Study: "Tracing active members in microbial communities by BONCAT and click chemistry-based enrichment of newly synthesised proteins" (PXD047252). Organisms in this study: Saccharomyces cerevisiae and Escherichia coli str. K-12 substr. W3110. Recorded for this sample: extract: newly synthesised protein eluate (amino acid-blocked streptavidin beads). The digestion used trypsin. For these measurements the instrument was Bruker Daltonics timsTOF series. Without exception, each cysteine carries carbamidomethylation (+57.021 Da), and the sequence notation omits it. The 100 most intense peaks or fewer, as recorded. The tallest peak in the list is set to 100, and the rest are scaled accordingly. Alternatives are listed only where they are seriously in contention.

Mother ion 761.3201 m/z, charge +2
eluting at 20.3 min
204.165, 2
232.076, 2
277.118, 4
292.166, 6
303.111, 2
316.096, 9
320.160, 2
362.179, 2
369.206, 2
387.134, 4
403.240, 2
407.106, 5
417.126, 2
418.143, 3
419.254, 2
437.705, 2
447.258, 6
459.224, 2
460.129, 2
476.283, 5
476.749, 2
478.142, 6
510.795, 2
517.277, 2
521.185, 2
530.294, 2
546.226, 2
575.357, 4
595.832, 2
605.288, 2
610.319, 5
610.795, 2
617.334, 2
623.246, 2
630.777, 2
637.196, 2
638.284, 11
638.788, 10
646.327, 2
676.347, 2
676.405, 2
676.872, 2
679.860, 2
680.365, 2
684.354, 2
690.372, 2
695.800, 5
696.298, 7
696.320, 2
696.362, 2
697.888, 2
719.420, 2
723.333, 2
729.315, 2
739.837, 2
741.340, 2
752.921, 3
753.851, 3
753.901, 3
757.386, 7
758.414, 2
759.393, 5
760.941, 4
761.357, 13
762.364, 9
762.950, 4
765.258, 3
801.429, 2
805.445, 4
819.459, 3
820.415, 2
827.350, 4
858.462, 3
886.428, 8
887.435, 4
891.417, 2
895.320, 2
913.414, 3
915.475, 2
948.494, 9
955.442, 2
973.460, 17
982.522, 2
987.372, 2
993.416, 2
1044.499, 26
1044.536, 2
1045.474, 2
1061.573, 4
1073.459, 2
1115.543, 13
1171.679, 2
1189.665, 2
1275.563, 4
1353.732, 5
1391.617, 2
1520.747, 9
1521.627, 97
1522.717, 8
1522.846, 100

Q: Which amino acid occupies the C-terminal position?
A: Lysine, symbol K.

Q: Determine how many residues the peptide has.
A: 13 residues in total.

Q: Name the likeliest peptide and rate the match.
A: MDCAASEFYKDGK, 0.99

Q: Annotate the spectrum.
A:
447.258,y_4
610.319,y_5
757.386,y_6
886.428,y_7
973.460,y_8
1044.499,y_9
1115.543,y_10
1275.563,y_11
638.284,y_11++
695.800,y_12++
407.106,b_3
478.142,b_4
765.258,b_7
955.442,y_8-H2O
460.129,b_4-H2O
1521.627,precursor
303.111,internal CAA
638.788,y_11++ 13C
696.298,y_12++ 13C
887.435,y_7 13C

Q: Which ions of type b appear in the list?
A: b3, b4 and b7.

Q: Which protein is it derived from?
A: Enolase (eno, P0A6Q1, Escherichia coli), residues 245 to 257.

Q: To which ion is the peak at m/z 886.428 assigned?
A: Assignment for m/z 886.428: y_7, i.e. the last 7 residues (EFYKDGK), charge 1+.

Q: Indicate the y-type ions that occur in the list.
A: y4, y5, y6, y7, y8, y9, y10, y11 and y12.